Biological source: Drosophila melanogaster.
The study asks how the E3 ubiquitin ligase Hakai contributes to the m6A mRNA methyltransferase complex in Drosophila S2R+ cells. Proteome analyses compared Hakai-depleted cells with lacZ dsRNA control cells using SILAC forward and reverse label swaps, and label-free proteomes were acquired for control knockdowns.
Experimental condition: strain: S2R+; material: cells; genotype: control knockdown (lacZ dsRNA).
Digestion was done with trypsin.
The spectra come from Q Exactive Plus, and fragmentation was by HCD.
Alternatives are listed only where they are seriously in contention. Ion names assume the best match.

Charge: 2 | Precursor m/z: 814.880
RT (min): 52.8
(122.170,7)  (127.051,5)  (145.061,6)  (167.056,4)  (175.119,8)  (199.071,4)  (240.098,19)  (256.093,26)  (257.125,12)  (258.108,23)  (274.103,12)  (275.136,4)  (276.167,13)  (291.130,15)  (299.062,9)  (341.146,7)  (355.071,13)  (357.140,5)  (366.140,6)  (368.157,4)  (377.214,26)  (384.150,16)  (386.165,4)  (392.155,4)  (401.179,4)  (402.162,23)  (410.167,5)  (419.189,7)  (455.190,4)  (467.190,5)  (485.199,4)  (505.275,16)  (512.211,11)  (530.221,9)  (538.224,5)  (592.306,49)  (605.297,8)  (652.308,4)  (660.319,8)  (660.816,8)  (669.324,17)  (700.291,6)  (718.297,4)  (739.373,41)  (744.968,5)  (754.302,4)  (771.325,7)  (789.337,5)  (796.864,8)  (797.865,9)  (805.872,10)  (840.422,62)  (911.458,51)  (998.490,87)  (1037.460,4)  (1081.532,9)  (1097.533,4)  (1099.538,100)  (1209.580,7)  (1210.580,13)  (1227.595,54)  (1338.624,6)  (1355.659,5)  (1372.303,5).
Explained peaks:
y_1: 175.119
y_2: 276.167
y_3: 377.214
y_4: 505.275
y_5: 592.306
y_6: 739.373
y_7: 840.422
y_8: 911.458
y_9: 998.490
y_10: 1099.538
y_11: 1227.595
y_12: 1355.659
b_2: 145.061
b_3: 274.103
b_4: 402.162
b_5: 530.221
b_7: 718.297
b_8: 789.337
b_10: 1037.460
y_10-H2O: 1081.532
y_11-H2O: 1209.580
y_11-NH3: 1210.580
y_11-H2O^2+: 605.297
y_12-NH3: 1338.624
y_12-H2O^2+: 669.324
b_2-H2O: 127.051
b_3-H2O: 256.093
b_4-H2O: 384.150
b_5-H2O: 512.211
b_7-H2O: 700.291
b_8-H2O: 771.325
parent-H2O^2+: 805.872
internal EQ-H2O: 240.098
internal QQ: 257.125
internal EQ: 258.108
internal EQQ-H2O: 368.157
internal EQQ: 386.165
Best hit: GSEQQTSATFSQTTR
Match confidence: secure
PTMs: none
Molecular formula: C65H105N21O28
Calculated monoisotopic mass: 1627.7438 Da
Share of listed intensity explained: 82%
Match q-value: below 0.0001
Protein match: Eukaryotic translation initiation factor 4G1, isoform B (eIF4G1, A8DZ29)
Protein positions: 1529-1543
Observed mass: 1627.745 Da
Order not fixed by the main ion series: G1-S2